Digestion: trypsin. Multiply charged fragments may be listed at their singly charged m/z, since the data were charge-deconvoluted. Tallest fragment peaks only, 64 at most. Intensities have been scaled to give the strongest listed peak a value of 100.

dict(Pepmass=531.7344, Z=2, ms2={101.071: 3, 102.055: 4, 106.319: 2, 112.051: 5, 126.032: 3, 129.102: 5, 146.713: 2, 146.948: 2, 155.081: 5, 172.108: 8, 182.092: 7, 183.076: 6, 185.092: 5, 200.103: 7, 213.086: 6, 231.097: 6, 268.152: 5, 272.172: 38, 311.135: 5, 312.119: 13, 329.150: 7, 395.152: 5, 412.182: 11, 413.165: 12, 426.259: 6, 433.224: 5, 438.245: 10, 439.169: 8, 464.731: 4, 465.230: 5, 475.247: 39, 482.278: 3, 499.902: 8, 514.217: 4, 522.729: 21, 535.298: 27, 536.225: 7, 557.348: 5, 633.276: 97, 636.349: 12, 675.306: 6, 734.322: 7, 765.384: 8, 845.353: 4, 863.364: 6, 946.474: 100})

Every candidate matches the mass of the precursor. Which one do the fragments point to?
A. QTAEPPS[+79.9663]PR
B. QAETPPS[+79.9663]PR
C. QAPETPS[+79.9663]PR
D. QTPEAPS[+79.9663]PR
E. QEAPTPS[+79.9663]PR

Option B, QAETPPS[+79.9663]PR. Matched b and y ion counts: 4 for A, 8 for B, 5 for C, 3 for D and 5 for E.

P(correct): 99%
Annotation: 101.071: a1, 102.055: immonium E, 172.108: a2, 182.092: b2-H2O, 183.076: b2-NH3, 200.103: b2, 213.086: ET-H2O internal, 231.097: ET internal, 268.152: y5-H3PO4 2+, 272.172: y2, 311.135: b3-H2O, 312.119: b3-NH3, 329.150: b3, 412.182: b4-H2O, 413.165: b4-NH3, 438.245: y4-H3PO4, 439.169: y3, 522.729: precursor-H2O 2+, 535.298: y5-H3PO4, 536.225: y4, 633.276: y5, 636.349: y6-H3PO4, 734.322: y6, 765.384: y7-H3PO4, 845.353: y7-H2O, 863.364: y7